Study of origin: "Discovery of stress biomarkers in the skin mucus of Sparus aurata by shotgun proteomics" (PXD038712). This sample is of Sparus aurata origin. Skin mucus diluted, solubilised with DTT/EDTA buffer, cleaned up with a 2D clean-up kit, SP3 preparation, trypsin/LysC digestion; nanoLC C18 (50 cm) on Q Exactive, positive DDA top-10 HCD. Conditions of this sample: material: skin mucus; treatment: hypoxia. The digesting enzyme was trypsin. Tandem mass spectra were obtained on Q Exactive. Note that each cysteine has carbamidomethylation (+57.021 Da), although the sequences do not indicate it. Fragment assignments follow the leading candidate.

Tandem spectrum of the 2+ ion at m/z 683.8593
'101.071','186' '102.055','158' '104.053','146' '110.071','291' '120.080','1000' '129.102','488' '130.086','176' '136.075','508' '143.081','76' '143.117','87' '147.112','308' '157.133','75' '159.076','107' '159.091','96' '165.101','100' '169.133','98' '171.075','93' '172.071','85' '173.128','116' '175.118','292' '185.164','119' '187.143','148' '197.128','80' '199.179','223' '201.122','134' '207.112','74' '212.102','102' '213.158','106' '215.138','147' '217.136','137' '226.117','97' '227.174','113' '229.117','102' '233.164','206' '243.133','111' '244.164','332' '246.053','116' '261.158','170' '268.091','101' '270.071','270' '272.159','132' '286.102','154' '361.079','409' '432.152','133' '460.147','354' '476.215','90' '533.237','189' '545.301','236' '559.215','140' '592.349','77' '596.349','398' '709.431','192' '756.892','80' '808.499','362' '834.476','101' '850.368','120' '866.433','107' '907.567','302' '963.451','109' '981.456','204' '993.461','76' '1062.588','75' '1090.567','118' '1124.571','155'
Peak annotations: 175.12 = y1+, 545.30 = y5+, 993.46 = y9+, 261.16 = b2+, 592.35 = b5+, 233.16 = a2+, 120.08 = F immonium
Candidate peptides:
- FILAFDDPSVSR (medium)
- SALLDSFTNLER with an M+1 precursor (very low)